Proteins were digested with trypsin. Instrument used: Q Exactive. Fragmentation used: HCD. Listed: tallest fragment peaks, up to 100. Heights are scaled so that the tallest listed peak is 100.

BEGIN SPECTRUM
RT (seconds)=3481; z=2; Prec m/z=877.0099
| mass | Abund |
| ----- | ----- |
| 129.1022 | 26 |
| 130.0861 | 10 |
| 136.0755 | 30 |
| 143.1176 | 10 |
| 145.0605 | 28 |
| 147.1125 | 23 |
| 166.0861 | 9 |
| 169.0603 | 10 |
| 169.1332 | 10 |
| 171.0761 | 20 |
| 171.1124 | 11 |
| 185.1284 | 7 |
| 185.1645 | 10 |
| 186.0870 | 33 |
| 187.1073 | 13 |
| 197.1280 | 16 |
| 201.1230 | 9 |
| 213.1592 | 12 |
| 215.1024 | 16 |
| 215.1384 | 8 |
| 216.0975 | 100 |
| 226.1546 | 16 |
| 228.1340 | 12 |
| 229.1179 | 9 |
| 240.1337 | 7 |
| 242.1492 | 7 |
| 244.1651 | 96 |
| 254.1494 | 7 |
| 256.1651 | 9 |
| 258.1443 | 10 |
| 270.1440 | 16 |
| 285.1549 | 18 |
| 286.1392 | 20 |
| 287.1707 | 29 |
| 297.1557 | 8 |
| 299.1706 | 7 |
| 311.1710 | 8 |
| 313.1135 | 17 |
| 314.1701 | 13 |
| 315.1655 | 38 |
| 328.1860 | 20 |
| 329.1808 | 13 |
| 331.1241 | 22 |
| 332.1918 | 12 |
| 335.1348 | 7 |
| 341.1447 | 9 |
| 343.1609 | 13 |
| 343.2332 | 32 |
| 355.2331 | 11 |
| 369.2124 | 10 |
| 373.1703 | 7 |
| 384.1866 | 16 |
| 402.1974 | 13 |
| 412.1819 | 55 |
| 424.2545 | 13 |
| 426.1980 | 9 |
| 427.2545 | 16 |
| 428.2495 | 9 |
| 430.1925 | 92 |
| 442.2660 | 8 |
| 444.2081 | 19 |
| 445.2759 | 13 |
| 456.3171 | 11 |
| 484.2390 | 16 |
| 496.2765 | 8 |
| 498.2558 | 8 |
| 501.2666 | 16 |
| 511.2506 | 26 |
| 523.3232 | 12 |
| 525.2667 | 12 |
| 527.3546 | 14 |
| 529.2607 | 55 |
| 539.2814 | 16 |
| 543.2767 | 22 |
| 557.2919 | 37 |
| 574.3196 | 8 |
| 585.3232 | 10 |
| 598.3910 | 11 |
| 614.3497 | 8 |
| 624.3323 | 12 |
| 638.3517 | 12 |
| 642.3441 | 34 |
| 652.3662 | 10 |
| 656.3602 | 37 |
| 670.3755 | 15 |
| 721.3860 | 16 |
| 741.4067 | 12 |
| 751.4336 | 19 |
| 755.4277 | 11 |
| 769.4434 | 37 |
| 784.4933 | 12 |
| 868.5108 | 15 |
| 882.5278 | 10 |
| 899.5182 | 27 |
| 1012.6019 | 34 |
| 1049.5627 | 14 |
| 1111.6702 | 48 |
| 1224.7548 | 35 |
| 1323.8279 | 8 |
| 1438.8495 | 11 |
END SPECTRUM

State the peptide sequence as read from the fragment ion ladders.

A precursor at m/z 877.0099 with charge 2+ means a neutral mass of 1752.005 Da.

y ions in order from the C-terminus, measured from water plus a proton (19.018):
y1 147.1125: +128.0947 = K
y2 244.1651: +97.0526 = P
y3 343.2332: +99.0681 = V
y4 456.3171: +113.0839 = L/I
y5 527.3546: +71.0375 = A
y6 598.3910: +71.0364 = A
y8 784.4933: +186.1023 = possibly S + V (order not shown)
y9 899.5182: +115.0249 = D
y10 1012.6019: +113.0837 = L/I
y11 1111.6702: +99.0683 = V
y12 1224.7548: +113.0846 = L/I
y13 1323.8279: +99.0731 = V
y14 1438.8495: +115.0216 = D
Spacing between the final y ion and MH+: 314.16 = possibly K + W (order not shown)

b series from the N-terminal end, starting value H+ (1.007):
b2 145.0605: +144.0532 = possibly G + S (order not shown)
b3 216.0975: +71.0370 = A
b4 315.1655: +99.0680 = V
b5 430.1925: +115.0270 = D
b6 529.2607: +99.0682 = V
b7 642.3441: +113.0834 = L/I
b8 741.4067: +99.0626 = V

The steps fix <gap 144.0532>AVDVLVLD<gap 186.1023>AALVPK, where a mass stands for residues that they leave open. Each L may be isoleucine.

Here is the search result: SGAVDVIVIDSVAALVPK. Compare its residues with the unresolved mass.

144.0532 = SG (calculated 144.053)
186.1023 = SV (calculated 186.100)
Calculated mass 1752.003 Da; observed 1752.005 Da.

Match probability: 99%
Identified fragments:
129.1022	y1-H2O
130.0861	y1-NH3
143.1176	int. AV-CO
145.0605	b2
147.1125	y1
169.1332	int. VP-CO
171.1124	int. AV
185.1284	int. AL
185.1645	int. VI-CO
187.1073	int. SV
197.1280	int. VP
201.1230	int. ID-CO
213.1592	int. VI
215.1024	int. VD
216.0975	b3
226.1546	y2-H2O
228.1340	int. GAV
229.1179	int. ID
240.1337	int. SVA-H2O
242.1492	int. VAA
244.1651	y2
256.1651	int. AAL
258.1443	int. SVA
286.1392	int. AVD
287.1707	a4
297.1557	b4-H2O
314.1701	int. VDV
315.1655	b4
328.1860	int. DVI
329.1808	int. SVAA
343.1609	int. GAVD
343.2332	y3
355.2331	int. VAAL
373.1703	int. DSVA
402.1974	a5
412.1819	b5-H2O
427.2545	int. VDVI
430.1925	b5
456.3171	y4
501.2666	a6
511.2506	b6-H2O
527.3546	y5
529.2607	b6
598.3910	y6
614.3497	a7
624.3323	b7-H2O
642.3441	b7
741.4067	b8
784.4933	y8
899.5182	y9
1012.6019	y10
1111.6702	y11
1224.7548	y12
1323.8279	y13
1438.8495	y14
Probable second peptide in the scan: GQVYIAEGYASEEAINTLFELGQK (3+, m/z 877.44): b2 186.0870, b3 285.1549, y3 332.1918, y4 445.2759, y5 574.3196, y6 721.3860, y9 1049.5627